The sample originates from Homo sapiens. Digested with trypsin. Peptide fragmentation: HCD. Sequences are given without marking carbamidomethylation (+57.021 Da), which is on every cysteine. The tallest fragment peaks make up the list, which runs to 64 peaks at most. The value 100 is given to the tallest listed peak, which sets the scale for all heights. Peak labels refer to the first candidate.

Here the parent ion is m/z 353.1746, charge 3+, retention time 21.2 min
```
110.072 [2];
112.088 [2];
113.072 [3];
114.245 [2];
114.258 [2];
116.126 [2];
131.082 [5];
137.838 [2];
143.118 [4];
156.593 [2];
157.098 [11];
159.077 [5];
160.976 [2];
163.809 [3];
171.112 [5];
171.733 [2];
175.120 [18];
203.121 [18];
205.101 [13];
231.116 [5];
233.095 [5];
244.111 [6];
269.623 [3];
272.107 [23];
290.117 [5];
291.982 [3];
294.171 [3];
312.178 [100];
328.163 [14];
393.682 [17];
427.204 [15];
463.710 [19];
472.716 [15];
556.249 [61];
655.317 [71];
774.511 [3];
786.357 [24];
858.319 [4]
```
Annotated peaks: 110.07 (imm(H)), 112.09 (imm(R-NH3)), 131.08 (internal GT-CO), 143.12 (a2), 156.59 (y2++), 159.08 (internal GT), 171.11 (b2), 175.12 (y1), 203.12 (internal MV-CO), 205.10 (y3-H2O++), 231.12 (internal MV), 233.10 (internal TM), 269.62 (y4-H2O++), 272.11 (internal GTM-H2O), 290.12 (internal GTM), 312.18 (y2), 328.16 (y5++), 393.68 (y6++), 427.20 (y3), 463.71 (y8-H2O++), 472.72 (y8++), 556.25 (y4), 655.32 (y5), 786.36 (y6)
Possible identities: {"IGTMVEDHR": 0.99}
Mods: none
Calculated monoisotopic mass: 1056.5022 Da
Matched intensity: 91%
Bonds covered: 8 of 8
Protein match: Zinc finger protein 562 (ZNF562, Q6V9R5)
Residues: 25-33